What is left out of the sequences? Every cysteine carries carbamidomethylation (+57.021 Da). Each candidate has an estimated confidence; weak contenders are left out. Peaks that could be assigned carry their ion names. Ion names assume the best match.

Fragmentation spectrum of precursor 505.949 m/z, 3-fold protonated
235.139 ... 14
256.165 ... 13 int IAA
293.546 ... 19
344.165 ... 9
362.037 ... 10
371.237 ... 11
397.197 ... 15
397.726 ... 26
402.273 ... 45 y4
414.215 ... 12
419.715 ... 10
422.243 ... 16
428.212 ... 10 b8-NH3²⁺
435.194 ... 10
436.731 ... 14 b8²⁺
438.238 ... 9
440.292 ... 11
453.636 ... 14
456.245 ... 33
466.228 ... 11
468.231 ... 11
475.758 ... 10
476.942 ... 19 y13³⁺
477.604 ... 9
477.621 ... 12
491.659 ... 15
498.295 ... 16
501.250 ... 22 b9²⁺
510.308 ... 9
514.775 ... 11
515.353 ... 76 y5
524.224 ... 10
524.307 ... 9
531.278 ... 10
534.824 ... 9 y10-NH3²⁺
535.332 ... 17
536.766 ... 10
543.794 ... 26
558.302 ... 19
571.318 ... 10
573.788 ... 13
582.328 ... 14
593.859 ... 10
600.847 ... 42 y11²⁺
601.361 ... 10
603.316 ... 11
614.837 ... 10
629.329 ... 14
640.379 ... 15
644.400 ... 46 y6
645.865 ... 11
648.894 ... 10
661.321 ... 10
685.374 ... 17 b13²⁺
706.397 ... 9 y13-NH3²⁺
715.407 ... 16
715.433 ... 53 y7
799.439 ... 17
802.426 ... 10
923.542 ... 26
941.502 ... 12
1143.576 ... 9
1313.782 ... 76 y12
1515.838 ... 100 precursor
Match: SDLDKNKAEIAALK
How sure: 0.99
Lower-ranked matches: none close
Cleavages seen: 8 of 13; Measured neutral mass: 1514.825 Da; Residues whose order the peaks leave open: D4-K7, A11-L13

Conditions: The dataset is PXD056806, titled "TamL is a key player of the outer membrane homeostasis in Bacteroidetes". The sample was sourced from Flavobacterium johnsoniae. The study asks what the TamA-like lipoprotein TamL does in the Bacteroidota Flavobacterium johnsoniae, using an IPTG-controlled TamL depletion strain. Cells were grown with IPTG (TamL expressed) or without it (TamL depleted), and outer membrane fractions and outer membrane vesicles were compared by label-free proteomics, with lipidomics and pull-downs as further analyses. Experimental condition: medium: CYE medium. Peptides were generated by digestion with trypsin. Recorded on timsTOF Pro.